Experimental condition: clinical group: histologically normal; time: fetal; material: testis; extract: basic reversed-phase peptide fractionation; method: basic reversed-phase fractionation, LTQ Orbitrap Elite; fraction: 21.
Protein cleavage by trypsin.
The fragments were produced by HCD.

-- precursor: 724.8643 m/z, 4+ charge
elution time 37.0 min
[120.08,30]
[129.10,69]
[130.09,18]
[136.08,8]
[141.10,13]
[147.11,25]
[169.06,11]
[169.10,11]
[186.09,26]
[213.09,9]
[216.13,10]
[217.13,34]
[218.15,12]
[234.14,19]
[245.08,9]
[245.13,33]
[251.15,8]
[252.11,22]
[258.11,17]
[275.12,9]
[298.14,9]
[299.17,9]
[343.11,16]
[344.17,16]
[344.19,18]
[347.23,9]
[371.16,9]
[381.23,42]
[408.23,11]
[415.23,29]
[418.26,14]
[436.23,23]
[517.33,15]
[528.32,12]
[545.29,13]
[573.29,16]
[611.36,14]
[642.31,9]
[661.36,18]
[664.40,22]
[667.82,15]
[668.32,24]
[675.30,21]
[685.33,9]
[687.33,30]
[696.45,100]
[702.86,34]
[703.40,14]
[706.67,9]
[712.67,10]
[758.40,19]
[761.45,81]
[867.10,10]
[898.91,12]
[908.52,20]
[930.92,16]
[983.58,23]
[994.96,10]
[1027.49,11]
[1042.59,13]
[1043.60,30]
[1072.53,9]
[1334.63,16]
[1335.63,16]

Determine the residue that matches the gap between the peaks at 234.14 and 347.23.
The observed gap, 113.09, agrees with the residue mass of leucine or isoleucine (L/I), 113.08.

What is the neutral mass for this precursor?
Computed: 2895.428 Da. Method: (m/z − 1.00728) × 4.

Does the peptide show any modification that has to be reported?
Yes. To be listed: oxidation on M15.

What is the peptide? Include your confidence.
{"GQLHHNPGEETRLEM(ox)DKFPFVALSK": "99%"}

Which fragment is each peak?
[(120.08, "imm F"), (129.10, "y1-H2O"), (130.09, "y1-NH3"), (147.11, "y1"), (169.06, "b2-NH3"), (186.09, "b2"), (216.13, "y2-H2O"), (234.14, "y2"), (299.17, "b3"), (344.17, "b6^2"), (344.19, "int(PFV)"), (347.23, "y3"), (381.23, "y7^2"), (408.23, "a4"), (415.23, "int(PFVA)"), (418.26, "y4"), (436.23, "b4"), (517.33, "y5"), (528.32, "int(PFVAL)"), (545.29, "a5"), (573.29, "b5"), (664.40, "y6"), (687.33, "b6"), (712.67, "b18^3"), (761.45, "y7"), (908.52, "y8"), (930.92, "b16^2"), (994.96, "b17^2")]

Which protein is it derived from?
Alkaline phosphatase, tissue-nonspecific isozyme (ALPL, P05186), residues 75 to 99.

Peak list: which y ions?
y1, y2, y3, y4, y5, y6, y7 and y8.

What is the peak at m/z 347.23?
It is y3 at m/z 347.23: the last 3 residues (LSK), charge 1+.